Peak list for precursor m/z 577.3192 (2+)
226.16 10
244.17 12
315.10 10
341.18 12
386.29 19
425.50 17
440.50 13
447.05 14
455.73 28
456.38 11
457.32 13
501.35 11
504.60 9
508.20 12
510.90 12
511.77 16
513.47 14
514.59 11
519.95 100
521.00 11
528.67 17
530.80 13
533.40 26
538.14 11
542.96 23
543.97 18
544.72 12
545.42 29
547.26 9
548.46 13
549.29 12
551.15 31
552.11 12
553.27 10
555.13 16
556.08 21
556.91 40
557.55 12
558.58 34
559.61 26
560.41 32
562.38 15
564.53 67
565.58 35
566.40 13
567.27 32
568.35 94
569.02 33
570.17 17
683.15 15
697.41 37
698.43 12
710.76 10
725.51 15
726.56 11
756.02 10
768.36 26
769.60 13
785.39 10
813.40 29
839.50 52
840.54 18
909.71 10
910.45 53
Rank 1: DKAAAHLTAGAK
ID confidence: 99%
Lower-ranked matches: n/a
Bond coverage: 6 of 11 | Precursor neutral mass: 1152.624 Da
Peak labels:
mz,ion
226.16,b_2-H2O
244.17,b_2
315.10,b_3
386.29,b_4
457.32,b_5
519.95,y_11++
560.41,y_6
568.35,precursor-H2O++
697.41,y_7
698.43,y_7 M+1
768.36,y_8
839.50,y_9
840.54,y_9 M+1
910.45,y_10

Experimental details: Peptides were produced with trypsin as the protease. Fragment spectra were generated by CID and measured on LTQ Orbitrap. Fragment masses are of low resolution, good to about 0.5 m/z.